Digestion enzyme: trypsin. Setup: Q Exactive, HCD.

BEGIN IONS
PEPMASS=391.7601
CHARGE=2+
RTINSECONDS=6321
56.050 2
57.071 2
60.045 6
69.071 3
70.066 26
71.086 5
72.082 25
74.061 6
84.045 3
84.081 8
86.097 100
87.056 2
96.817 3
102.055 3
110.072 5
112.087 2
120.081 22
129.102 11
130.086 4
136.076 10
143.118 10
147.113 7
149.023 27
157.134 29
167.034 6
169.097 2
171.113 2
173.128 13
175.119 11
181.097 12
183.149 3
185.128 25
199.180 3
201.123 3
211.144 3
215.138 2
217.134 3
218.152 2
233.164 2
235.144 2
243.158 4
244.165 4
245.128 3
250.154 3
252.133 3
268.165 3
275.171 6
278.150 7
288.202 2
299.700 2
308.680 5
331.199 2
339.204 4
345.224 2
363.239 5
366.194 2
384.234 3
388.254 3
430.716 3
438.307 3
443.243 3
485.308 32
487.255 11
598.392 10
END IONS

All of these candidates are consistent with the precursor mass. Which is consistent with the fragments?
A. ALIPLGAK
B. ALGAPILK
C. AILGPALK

Choice A (ALIPLGAK).

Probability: 99%
Fragment ions:
| m/z | ion |
|---|---|
| 86.097 | immonium L/I |
| 485.308 | y5 |
| 157.134 | a2 |
| 70.066 | immonium P |
| 185.128 | b2 |
| 129.102 | y1-H2O |
| 598.392 | y6 |
| 143.118 | internal LG-CO |
| 84.081 | immonium K-NH3 |
| 147.113 | y1 |
| 275.171 | y3 |
| 339.204 | internal PLGA |
| 243.158 | y5++ |
| 130.086 | y1-NH3 |
| 183.149 | internal IP-CO |
| 201.123 | y2-NH3 |
| 211.144 | internal IP |
| 268.165 | internal PLG |
| 388.254 | y4 |
| 171.113 | internal LG |
| 218.152 | y2 |
| 299.700 | y6++ |